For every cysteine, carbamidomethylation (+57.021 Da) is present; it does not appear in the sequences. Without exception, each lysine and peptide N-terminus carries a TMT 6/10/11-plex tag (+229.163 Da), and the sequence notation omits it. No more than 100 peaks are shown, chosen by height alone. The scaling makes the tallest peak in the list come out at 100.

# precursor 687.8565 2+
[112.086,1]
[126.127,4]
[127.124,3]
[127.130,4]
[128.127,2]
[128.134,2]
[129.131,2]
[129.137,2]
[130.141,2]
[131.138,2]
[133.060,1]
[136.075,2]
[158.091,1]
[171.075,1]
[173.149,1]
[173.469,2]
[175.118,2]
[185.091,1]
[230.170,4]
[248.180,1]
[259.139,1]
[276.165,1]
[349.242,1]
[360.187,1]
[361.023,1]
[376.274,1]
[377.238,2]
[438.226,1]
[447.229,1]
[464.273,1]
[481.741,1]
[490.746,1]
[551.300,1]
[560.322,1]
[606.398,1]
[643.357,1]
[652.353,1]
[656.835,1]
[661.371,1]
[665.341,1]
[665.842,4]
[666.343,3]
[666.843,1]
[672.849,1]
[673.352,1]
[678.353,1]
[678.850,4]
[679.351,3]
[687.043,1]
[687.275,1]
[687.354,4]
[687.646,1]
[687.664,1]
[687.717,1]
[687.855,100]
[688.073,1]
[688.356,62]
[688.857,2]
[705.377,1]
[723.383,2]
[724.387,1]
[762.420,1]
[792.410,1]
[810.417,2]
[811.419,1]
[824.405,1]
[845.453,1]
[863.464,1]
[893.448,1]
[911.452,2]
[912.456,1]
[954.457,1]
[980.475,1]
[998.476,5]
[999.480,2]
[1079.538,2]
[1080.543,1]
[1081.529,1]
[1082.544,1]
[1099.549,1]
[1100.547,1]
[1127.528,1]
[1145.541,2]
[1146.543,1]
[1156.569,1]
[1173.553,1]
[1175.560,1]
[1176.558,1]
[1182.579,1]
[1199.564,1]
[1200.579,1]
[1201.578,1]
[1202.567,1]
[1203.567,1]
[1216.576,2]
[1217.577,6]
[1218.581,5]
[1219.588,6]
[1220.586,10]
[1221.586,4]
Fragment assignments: 687.855 precursor^2+; 688.356 precursor^2+ isotope; 998.476 y10; 678.850 precursor-18^2+; 230.170 cleaved tag; 127.130 tag reporter; 126.127 tag reporter; 127.124 tag reporter; 679.351 precursor-18^2+ isotope; 175.118 y1; 911.452 b7; 999.480 y10 isotope; 129.137 tag reporter; 688.857 precursor^2+ 2nd isotope; 377.238 b1; 128.134 tag reporter; 128.127 tag reporter; 131.138 tag reporter; 129.131 tag reporter; 723.383 b5; 810.417 b6; 130.141 tag reporter; 259.139 y2-17; 349.242 a1; 652.353 b4; 1200.579 b10; 980.475 b8-18; 464.273 b2; 824.405 y8; 1081.529 b9-18; 912.456 b7 isotope; 1099.549 b9; 893.448 b7-18; 1201.578 b10 isotope; 158.091 y1-17; 792.410 b6-18; 724.387 b5 isotope; 551.300 b3; 360.187 y3-17; 811.419 b6 isotope; 1182.579 b10-18; 1100.547 b9 isotope; 705.377 b5-18; 276.165 y2; 112.086 imm R-17
Best candidate: FSSTASTSTTR
Confidence: almost certain, 99%
Modifications: only the fixed ones
Theoretical neutral mass: 1373.6990 Da
Precursor error: -0.4 ppm
Share of listed intensity explained: 76%
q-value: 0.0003
Neutral mass: 1373.698 Da
Order not fixed by the main ion series: S8-T9

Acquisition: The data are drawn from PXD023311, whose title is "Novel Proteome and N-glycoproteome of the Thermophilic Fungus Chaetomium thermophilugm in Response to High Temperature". Derived from Thermochaetoides thermophila. Enzyme used for proteolysis: trypsin. Fragmentation by HCD; spectra measured on Q Exactive Plus.